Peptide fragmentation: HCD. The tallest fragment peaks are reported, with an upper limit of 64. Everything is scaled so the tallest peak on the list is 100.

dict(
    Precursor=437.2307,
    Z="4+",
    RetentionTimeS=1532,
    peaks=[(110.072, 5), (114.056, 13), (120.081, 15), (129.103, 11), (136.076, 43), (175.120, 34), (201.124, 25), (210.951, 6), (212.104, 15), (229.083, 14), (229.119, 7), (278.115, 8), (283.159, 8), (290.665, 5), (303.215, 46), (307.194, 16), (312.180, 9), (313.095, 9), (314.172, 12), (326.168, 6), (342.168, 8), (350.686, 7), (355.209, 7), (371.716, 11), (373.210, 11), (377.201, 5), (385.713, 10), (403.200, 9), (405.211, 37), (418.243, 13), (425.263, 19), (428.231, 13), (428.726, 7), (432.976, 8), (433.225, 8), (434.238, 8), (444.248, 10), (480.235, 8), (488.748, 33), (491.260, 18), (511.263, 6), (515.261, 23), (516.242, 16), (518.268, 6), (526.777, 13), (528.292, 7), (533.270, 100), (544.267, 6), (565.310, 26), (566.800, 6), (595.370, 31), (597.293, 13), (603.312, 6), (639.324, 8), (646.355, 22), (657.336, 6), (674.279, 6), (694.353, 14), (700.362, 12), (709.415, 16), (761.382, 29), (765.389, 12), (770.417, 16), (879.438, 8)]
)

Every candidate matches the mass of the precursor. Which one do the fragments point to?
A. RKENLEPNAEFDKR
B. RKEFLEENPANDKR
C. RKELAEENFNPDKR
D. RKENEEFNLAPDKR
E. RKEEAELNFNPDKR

Choice A, RKENLEPNAEFDKR.

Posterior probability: 99%
Fragment ions: 175.120: y1; 303.215: y2; 418.243: y3; 565.310: y4; 283.159: y4++; 694.353: y5; 765.389: y6; 879.438: y7; 488.748: y8++; 326.168: y8+++; 528.292: b4; 770.417: b6; 385.713: b6++; 434.238: b7++; 491.260: b8++; 526.777: b9++; 480.235: y8-NH3++; 544.267: y9-H2O++; 511.263: b4-NH3; 377.201: b6-NH3++; 518.268: b9-NH3++; 432.976: prec-NH3++++; 674.279: int(PNAEFD); 120.081: imm. F; 433.225: prec-NH3++++ isotope